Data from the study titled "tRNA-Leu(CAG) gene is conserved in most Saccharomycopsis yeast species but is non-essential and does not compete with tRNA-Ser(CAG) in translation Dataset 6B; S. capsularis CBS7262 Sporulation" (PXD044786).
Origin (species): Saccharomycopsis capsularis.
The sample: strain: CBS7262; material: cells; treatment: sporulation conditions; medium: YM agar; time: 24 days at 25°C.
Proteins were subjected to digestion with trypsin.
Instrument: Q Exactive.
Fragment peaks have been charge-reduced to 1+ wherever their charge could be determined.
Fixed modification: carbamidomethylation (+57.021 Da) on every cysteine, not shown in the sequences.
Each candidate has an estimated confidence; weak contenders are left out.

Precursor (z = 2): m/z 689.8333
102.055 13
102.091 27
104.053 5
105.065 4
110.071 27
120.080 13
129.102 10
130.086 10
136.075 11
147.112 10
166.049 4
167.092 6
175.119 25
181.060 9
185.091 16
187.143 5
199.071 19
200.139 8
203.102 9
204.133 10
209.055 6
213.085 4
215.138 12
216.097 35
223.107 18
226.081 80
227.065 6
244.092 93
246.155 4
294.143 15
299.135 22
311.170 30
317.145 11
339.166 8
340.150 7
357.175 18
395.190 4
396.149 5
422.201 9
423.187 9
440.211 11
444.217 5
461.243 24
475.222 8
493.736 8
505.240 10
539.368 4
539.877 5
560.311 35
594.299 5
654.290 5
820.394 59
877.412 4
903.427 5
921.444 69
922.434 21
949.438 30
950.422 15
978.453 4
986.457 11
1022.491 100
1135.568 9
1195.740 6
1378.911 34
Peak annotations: 102.055 = a1, 104.053 = immonium M, 175.119 = y1, 185.091 = internal-TT-H2O, 187.143 = internal-IT-CO, 203.102 = internal-TT, 215.138 = internal-IT, 216.097 = a2, 226.081 = b2-H2O, 227.065 = b2-NH3, 244.092 = b2, 246.155 = y2, 339.166 = b3-H2O, 340.150 = b3-NH3, 357.175 = b3, 440.211 = b4-H2O, 444.217 = y4-NH3, 461.243 = y4, 560.311 = y5, 820.394 = y7, 903.427 = y8-H2O, 921.444 = y8, 1022.491 = y9, 1135.568 = y10
First choice: ENITTMEVNTAR (99%)
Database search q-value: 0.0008
From protein: Prefoldin subunit 3 (DASC09_006570, A0AAV5QFD3)
Residues: 156-167
Order not fixed by the main ion series: E1-N2, M6-E7, N9-T10